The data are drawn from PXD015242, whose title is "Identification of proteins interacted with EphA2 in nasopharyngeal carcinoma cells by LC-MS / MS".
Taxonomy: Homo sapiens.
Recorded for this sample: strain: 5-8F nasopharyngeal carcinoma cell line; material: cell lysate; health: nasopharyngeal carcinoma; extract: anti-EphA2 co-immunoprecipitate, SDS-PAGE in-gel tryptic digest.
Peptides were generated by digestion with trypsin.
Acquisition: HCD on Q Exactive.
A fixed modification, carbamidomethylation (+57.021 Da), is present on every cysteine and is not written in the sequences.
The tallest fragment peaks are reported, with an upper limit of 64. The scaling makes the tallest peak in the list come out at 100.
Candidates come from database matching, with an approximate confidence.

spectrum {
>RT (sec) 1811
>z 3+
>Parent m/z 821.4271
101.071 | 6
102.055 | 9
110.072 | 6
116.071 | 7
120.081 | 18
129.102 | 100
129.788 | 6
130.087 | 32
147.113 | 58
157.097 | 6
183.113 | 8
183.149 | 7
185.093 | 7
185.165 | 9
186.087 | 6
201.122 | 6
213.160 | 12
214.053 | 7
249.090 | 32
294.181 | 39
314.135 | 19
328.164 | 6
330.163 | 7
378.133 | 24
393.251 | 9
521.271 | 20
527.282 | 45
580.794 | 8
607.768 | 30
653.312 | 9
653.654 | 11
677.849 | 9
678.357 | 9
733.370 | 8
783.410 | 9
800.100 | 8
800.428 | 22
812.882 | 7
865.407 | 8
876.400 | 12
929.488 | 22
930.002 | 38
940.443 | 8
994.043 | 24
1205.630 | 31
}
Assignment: TM[Oxidation]EVKPCPFRPYHSPLLVFK
Posterior probability: 90%
Calculated mass: 2461.2650 Da
Share of listed intensity explained: 52%
Bonds covered: 6 of 19
Protein: Zinc finger C3H1 domain-containing protein (ZFC3H1, O60293)
Protein positions: 1135-1154
Species: Homo sapiens
Residues whose order the peaks leave open: T1-M2, V4-K5, P6-L17
Marked peaks: 129.10 is y1-H2O | 147.11 is y1 | 294.18 is y2 | 130.09 is y1-NH3 | 249.09 is b2 | 378.13 is b3 | 800.43 is p-CH4SO+++ isotope | 929.49 is y15++ | 314.14 is b3-CH4SO | 120.08 is F immonium | 102.06 is E immonium | 393.25 is y3 | 800.10 is p-CH4SO+++ | 185.09 is b2-CH4SO | 110.07 is H immonium